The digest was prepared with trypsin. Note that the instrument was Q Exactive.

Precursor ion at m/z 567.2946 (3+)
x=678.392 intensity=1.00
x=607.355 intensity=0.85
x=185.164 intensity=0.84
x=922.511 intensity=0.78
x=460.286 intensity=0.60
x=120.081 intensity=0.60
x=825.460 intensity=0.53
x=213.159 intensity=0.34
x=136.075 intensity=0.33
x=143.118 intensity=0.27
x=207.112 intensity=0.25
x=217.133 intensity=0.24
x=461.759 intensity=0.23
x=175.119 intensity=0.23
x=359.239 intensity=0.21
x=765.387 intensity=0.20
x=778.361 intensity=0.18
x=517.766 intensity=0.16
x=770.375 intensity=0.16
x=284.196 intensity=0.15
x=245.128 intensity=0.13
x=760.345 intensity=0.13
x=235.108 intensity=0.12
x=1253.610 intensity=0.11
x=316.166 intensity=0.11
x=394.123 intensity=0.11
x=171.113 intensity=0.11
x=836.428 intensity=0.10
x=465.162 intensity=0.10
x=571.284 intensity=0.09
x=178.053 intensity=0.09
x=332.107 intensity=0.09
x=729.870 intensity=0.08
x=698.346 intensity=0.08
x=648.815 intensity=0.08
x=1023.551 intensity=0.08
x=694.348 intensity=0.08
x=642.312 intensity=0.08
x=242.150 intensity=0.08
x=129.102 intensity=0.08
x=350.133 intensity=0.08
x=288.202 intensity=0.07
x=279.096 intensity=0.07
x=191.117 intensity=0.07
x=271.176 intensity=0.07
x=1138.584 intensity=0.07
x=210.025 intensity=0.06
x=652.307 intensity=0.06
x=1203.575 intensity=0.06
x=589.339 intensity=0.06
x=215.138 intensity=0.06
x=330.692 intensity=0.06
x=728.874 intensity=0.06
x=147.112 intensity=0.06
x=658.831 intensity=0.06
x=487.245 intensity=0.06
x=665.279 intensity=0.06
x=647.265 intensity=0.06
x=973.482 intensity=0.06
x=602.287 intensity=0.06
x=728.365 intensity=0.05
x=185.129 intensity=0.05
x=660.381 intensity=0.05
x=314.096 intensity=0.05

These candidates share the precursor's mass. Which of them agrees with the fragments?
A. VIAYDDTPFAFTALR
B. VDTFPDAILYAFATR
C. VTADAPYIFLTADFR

Option A, VIAYDDTPFAFTALR.

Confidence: 99%
Labelled peaks: imm F 120.081, imm Y 136.075, y1 175.119, int. IA 185.129, a2 185.164, int. AY-CO 207.112, b2 213.159, int. PF-CO 217.133, int. AY 235.108, int. PF 245.128, y2-NH3 271.176, int. YD 279.096, b3 284.196, y2 288.202, int. DDT-H2O 314.096, int. PFA 316.166, y6-H2O²⁺ 330.692, int. DDT 332.107, int. AYD 350.133, y3 359.239, int. YDD 394.123, y4 460.286, y8²⁺ 461.759, int. AYDD 465.162, y5-H2O 589.339, y5 607.355, y6-H2O 660.381, y6 678.392, b7-H2O 760.345, b7 778.361, y7 825.460, y8 922.511, y9 1023.551, y10 1138.584, y11 1253.610
Likely interfering peptide: GIAAALTEHALQYADR (3+), giving b2 171.113, b3 242.150, y5 652.307, y6 765.387, y7 836.428, y8 973.482, y10 1203.575